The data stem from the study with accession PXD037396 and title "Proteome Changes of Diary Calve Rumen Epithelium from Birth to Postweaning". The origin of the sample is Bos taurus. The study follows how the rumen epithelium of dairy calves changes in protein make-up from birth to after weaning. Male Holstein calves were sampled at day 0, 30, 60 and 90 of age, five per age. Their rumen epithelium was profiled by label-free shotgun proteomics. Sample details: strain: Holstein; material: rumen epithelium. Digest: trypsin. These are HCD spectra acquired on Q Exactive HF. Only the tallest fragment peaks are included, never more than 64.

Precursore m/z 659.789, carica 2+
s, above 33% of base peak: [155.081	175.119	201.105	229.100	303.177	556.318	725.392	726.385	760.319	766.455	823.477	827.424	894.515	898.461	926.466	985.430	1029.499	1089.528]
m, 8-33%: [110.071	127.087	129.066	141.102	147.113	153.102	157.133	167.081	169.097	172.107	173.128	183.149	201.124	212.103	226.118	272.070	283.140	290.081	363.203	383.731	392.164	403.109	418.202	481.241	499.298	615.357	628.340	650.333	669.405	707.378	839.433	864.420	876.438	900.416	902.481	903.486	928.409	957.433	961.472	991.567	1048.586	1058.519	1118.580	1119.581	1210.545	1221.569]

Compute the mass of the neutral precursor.
Applying (m/z − 1.00728) × 2 yields 1317.563 Da.

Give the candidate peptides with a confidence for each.
EC(cam)MATSSYTLR [confident]

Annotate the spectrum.
y1 175.119; b2-H2O 272.070; b2 290.081; b3-H2O 403.109; y7 827.424; y8 898.461; y9 1029.499
Probable second peptide in the scan: SGDRGETGPAGPAGPIGPVGAR/3 at m/z 659.34, with y3 303.177; y5 499.298; y6 556.318; y7 669.405; b8 760.319; y8 766.455; y9 823.477; y10 894.515; b10 928.409; b11 985.430; y11 991.567; y12 1048.586; b14 1210.545